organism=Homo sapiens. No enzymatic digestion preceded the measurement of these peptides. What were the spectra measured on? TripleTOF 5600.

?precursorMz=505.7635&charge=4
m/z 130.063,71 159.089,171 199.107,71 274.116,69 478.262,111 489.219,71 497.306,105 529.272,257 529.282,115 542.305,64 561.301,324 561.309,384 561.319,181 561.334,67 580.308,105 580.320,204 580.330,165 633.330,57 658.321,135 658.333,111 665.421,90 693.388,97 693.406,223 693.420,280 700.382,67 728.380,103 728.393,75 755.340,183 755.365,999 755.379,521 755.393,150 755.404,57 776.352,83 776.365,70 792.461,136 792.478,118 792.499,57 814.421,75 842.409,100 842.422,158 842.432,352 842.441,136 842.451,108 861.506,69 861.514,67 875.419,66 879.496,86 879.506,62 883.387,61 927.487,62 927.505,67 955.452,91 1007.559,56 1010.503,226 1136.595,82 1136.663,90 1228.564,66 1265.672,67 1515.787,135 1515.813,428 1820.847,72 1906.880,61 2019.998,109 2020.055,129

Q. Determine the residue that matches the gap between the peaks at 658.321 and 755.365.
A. The peaks are 97.044 apart, matching proline (P) with residue mass 97.053.

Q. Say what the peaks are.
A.
  529.272 y4
  658.321 y5 +E
  755.365 y6 +P
  955.452 y8 +AE
  1228.564 y10 +SW
  580.320 b6
  693.406 b7 +L
  792.478 b8 +V
  879.506 b9 +S
  1136.595 b11 +WA
  1265.672 b12 +E
  633.330 b12^2+
  875.419 y16-17^2+
  861.506 b9-18
  159.089 imm W

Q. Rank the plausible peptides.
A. RPPATGLVSWAEPEQRPE (confidence 99%)